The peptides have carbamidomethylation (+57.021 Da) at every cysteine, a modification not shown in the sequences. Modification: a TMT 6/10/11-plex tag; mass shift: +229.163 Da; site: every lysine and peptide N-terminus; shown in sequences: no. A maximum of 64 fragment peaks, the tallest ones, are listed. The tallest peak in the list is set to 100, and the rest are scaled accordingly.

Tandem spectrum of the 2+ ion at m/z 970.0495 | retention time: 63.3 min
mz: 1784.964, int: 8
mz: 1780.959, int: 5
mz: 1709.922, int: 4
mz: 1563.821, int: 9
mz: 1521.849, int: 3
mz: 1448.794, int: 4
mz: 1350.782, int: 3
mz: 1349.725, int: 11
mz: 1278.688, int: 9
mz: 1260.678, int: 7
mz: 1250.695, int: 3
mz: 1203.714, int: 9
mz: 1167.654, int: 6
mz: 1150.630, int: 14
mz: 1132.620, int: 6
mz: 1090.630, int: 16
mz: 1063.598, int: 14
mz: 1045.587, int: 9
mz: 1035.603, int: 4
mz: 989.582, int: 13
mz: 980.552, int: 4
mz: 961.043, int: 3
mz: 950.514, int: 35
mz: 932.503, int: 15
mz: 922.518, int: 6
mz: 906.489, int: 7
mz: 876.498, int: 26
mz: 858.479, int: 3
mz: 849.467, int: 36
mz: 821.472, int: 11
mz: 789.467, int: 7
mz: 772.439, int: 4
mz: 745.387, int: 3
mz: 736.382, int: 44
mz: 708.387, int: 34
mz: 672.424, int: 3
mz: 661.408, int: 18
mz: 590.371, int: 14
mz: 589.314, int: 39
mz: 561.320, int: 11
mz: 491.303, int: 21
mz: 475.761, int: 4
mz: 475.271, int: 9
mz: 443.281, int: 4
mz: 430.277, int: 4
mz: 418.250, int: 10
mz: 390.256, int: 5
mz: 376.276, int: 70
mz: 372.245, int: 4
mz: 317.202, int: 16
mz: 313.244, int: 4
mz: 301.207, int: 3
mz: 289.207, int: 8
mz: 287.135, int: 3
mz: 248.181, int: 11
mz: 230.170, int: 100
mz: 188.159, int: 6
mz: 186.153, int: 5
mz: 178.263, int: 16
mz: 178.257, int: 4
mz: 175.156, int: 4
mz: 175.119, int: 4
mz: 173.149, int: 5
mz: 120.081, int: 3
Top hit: STGNFLTLSQAVDK
Confidence: 99%
Formula: C80[13C]8H145N19[15N]2O27; Monoisotopic mass: 1938.0828 Da; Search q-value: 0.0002
Ion assignments:
230.170 tag ion
376.276 y1
736.382 b5
589.314 b4
849.467 b6
950.514 b7
708.387 a5
876.498 y6
491.303 y2
661.408 y4
317.202 b1
1090.630 y8
932.503 b7-H2O
1150.630 b9
590.371 y3
1063.598 b8
989.582 y7
821.472 a6
1349.725 b11
561.320 a4
418.250 b2
1278.688 b10
1203.714 y9
475.271 b3
1045.587 b8-H2O
1563.821 b13
289.207 a1
789.467 y5
1260.678 b10-H2O
922.518 a7
1132.620 b9-H2O
390.256 a2
772.439 y5-NH3
1035.603 a8
1448.794 b12
1521.849 y12
961.043 p-H2O++
1250.695 a10
1350.782 y10
120.081 Imm-F
287.135 internal SQA

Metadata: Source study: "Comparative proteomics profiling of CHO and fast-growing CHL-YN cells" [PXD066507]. Source species: Cricetulus griseus. Conditions of this sample: tmt channels: CHO-K1-IgG cells, CHL-YN-IgG cells, lung tissue (triplicates); fraction: 12. Protein digestion was performed with trypsin. Peptides were fragmented with HCD and the spectra were recorded on Orbitrap Fusion Lumos.